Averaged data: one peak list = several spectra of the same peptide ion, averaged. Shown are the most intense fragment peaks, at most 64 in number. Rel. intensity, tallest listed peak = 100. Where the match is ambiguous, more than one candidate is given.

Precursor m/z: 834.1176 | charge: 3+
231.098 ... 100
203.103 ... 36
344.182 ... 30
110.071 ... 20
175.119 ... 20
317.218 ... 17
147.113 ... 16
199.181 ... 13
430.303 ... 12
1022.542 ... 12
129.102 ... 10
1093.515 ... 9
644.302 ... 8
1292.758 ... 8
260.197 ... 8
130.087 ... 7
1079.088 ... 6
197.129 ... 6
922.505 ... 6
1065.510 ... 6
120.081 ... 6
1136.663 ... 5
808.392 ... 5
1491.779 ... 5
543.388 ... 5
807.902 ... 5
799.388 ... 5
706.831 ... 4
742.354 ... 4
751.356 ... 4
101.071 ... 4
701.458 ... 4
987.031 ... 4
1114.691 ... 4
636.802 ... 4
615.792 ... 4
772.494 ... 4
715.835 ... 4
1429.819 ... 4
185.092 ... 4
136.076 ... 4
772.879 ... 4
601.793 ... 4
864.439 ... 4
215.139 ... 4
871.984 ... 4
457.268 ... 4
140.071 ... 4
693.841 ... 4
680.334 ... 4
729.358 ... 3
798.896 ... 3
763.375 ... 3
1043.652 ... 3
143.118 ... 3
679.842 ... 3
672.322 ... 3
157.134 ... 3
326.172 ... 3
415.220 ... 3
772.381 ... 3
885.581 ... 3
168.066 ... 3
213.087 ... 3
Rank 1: TEIIAETGAGQHGVASALASALLGLK and a sodium ion in place of a proton (+21.982 Da), position not fixed by the fragments
Assignment confidence: very strong, 99%
Species: Escherichia coli
Marked peaks: 147.113 -> y1, 260.197 -> y2, 317.218 -> y3, 430.303 -> y4, 543.388 -> y5, 701.458 -> y7, 772.494 -> y8, 885.581 -> y9, 1043.652 -> y11, 1114.691 -> y12, 987.031 -> y21 2+, 1022.542 -> y22 2+, 1079.088 -> y23 2+, 231.098 -> b2, 344.182 -> b3, 457.268 -> b4, 1093.515 -> b11, 615.792 -> b12 2+, 644.302 -> b13 2+, 693.841 -> b14 2+, 729.358 -> b15 2+, 772.879 -> b16 2+, 808.392 -> b17 2+, 129.102 -> y1-H2O, 130.087 -> y1-NH3, 213.087 -> b2-H2O, 326.172 -> b3-H2O, 799.388 -> b17-H2O 2+, 203.103 -> a2, 1065.510 -> a11, 101.071 -> immonium Q, 110.071 -> immonium H

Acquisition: Biological source: Escherichia coli. The method of fragmentation was HCD.